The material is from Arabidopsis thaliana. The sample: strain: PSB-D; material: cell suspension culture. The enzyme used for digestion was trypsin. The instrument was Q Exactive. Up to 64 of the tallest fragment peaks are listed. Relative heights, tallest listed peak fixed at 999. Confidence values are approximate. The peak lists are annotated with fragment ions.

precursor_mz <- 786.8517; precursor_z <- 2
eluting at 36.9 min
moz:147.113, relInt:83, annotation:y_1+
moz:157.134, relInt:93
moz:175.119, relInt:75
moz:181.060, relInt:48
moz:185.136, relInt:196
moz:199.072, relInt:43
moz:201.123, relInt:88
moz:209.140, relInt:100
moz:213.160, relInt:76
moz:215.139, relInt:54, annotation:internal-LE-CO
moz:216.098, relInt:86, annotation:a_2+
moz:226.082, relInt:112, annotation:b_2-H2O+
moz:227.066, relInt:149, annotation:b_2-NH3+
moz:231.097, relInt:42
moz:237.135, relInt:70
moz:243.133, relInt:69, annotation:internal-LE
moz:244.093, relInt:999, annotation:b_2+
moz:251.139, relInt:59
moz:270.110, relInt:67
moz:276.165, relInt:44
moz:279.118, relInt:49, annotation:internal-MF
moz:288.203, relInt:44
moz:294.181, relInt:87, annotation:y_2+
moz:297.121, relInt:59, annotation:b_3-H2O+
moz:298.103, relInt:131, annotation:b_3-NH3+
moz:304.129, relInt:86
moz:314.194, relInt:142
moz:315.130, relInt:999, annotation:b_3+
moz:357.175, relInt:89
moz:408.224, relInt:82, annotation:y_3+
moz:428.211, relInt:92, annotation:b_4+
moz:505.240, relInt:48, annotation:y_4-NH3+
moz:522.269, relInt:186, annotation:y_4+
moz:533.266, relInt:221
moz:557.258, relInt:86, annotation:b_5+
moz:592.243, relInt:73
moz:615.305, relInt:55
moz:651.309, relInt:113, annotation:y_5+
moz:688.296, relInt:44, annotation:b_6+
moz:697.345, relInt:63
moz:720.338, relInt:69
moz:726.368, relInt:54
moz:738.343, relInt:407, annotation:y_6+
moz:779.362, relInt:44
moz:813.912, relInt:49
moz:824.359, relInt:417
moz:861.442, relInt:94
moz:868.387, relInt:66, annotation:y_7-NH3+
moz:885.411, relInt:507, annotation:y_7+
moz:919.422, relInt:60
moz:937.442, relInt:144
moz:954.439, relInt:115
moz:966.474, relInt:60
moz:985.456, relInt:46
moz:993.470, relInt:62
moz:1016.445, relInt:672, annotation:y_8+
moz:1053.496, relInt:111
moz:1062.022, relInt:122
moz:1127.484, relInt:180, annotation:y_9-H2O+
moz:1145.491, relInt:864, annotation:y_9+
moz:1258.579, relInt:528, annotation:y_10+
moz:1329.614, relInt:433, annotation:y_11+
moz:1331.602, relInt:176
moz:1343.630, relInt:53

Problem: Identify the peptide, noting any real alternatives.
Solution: DQALEMFSENNFK
ID confidence: 0.99

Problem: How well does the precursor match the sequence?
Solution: Error -2.4 ppm vs. calculated m/z 786.8536.